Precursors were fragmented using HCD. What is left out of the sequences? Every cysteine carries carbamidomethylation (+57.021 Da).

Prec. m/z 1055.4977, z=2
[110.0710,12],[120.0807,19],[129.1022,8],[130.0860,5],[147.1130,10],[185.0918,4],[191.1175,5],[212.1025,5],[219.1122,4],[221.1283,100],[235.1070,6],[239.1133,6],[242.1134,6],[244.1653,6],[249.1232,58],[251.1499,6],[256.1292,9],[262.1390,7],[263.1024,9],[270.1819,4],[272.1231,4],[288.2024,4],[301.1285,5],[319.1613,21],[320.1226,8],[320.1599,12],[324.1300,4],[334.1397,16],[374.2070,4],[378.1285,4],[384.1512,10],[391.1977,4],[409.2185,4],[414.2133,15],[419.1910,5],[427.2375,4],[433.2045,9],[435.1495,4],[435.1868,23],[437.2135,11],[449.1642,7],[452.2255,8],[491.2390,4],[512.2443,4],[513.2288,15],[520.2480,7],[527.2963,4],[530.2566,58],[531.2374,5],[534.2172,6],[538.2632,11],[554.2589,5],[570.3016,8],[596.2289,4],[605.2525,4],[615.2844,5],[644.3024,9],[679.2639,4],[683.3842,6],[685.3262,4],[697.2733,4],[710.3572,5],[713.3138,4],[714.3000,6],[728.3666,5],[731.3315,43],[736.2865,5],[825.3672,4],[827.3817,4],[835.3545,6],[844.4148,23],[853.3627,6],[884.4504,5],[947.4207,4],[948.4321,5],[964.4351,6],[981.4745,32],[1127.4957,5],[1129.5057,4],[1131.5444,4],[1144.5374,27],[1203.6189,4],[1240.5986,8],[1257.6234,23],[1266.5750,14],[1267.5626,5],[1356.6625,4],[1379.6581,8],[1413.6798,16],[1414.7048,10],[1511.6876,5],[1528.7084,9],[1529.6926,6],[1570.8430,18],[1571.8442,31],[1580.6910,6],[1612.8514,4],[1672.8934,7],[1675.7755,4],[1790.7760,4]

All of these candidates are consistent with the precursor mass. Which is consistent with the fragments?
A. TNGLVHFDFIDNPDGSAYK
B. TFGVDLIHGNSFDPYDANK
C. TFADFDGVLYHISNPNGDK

(C)
Ion matches (b and y): 1 for A, 3 for B and 20 for C.

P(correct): 99%
What each peak is: [(147.1130, "y(1) +K"), (262.1390, "y(2) +D"), (319.1613, "y(3) +G"), (433.2045, "y(4) +N"), (530.2566, "y(5) +P"), (644.3024, "y(6) +N"), (731.3315, "y(7) +S"), (844.4148, "y(8) +I"), (981.4745, "y(9) +H"), (491.2390, "y(9)^2"), (1144.5374, "y(10) +Y"), (1257.6234, "y(11) +L"), (249.1232, "b(2) +TF"), (320.1599, "b(3) +A"), (435.1868, "b(4) +D"), (697.2733, "b(6) +FD"), (853.3627, "b(8) +GV"), (1129.5057, "b(10) +LY"), (1266.5750, "b(11) +H"), (1379.6581, "b(12) +I"), (129.1022, "y(1)-H2O"), (130.0860, "y(1)-NH3"), (512.2443, "y(5)-H2O"), (513.2288, "y(5)-NH3"), (713.3138, "y(7)-H2O"), (714.3000, "y(7)-NH3"), (827.3817, "y(8)-NH3"), (964.4351, "y(9)-NH3"), (1240.5986, "y(11)-NH3"), (679.2639, "b(6)-H2O"), (736.2865, "b(7)-H2O"), (835.3545, "b(8)-H2O"), (221.1283, "a(2)"), (191.1175, "internal FA-CO"), (212.1025, "internal NP"), (219.1122, "internal FA"), (235.1070, "internal DF-CO"), (251.1499, "internal HI"), (263.1024, "internal DF"), (270.1819, "internal GVL"), (272.1231, "internal DGV"), (301.1285, "internal YH"), (320.1226, "internal FDG"), (334.1397, "internal FAD"), (378.1285, "internal DFD"), (384.1512, "internal PNGD"), (414.2133, "internal LYH"), (419.1910, "internal FDGV"), (435.1495, "internal DFDG"), (449.1642, "internal ADFD"), (452.2255, "internal HISN"), (527.2963, "internal LYHI"), (110.0710, "immonium H"), (120.0807, "immonium F")]